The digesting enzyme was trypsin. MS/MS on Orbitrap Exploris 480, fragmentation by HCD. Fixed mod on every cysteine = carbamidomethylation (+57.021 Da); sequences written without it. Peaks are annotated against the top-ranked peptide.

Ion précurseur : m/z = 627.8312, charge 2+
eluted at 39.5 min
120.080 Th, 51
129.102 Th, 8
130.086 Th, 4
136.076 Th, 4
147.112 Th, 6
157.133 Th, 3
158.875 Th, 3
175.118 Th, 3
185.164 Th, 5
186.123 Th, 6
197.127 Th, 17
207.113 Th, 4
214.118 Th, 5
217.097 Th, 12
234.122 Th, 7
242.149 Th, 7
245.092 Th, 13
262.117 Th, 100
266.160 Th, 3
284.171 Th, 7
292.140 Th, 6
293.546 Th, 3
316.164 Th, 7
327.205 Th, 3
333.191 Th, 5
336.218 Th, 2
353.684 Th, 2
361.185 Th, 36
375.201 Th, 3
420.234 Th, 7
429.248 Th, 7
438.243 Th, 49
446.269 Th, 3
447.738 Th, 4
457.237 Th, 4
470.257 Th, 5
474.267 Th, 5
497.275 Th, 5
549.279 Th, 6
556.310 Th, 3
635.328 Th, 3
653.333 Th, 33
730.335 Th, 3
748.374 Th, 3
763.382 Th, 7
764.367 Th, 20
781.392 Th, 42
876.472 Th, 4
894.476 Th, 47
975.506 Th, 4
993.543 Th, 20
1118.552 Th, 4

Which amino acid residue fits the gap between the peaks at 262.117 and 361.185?
Difference 99.068, in line with valine (V) (residue mass 99.068).

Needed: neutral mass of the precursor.
1253.648 Da = 2 × (m/z − 1.00728).

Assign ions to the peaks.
{"b2": 262.117, "imm F": 120.080, "y4": 438.243, "y8": 894.476, "y7": 781.392, "b3": 361.185, "y6": 653.333, "y7-NH3": 764.367, "y9": 993.543, "b2-NH3": 245.092, "y1-H2O": 129.102, "y7-H2O": 763.382, "y2": 284.171, "a2": 234.122, "LQ internal": 242.149, "y4-H2O": 420.234, "y1": 147.112, "NV-CO internal": 186.123, "y5-NH3": 549.279, "PGH internal": 292.140, "NV internal": 214.118, "b4": 474.267, "a3": 333.191, "y9++": 497.275, "y8++": 447.738, "LQSQ internal": 457.237, "y8-H2O": 876.472, "y1-NH3": 130.086, "y2-H2O": 266.160, "y6-H2O": 635.328}

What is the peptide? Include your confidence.
FNVLQSQPGHK
Est. probability: 0.99